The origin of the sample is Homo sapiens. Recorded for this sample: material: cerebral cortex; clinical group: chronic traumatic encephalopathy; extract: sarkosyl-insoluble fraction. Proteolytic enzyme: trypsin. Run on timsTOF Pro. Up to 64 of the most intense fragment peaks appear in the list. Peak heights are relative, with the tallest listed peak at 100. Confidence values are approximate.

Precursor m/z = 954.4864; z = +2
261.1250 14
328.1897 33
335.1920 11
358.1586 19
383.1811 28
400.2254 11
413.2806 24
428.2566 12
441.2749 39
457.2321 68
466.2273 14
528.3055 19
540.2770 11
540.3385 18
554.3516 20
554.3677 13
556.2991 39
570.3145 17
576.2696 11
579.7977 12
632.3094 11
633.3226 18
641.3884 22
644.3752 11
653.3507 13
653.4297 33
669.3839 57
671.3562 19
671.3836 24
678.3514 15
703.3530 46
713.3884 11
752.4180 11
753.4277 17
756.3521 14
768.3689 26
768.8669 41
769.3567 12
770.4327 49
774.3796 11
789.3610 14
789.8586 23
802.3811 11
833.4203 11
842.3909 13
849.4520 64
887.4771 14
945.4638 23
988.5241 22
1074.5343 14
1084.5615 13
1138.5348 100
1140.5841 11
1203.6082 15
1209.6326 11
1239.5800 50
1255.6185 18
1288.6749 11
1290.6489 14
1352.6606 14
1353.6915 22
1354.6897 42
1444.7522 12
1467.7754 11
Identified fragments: 756.3521: y5 | 1138.5348: y9 | 1239.5800: y10 +T | 1352.6606: y11 +L | 328.1897: b3 +VVE | 457.2321: b4 +E | 556.2991: b5 +V | 669.3839: b6 +L | 770.4327: b7 +T | 1288.6749: y11-CH4SO | 752.4180: b7-H2O | 528.3055: a5 | 641.3884: a6 | 945.4638: precursor-H2O^2 | 358.1586: internal-VEE
Candidates:
1) VVEEVLTPLGDC(+71.04)FM(+15.99)LR (90%)
Mods: propionamide on C12 and oxidation on M14
Elemental formula: C84H138N20O26S2
Theoretical neutral mass: 1906.9533 Da
Error: +2.6 ppm
Intensity explained: 37%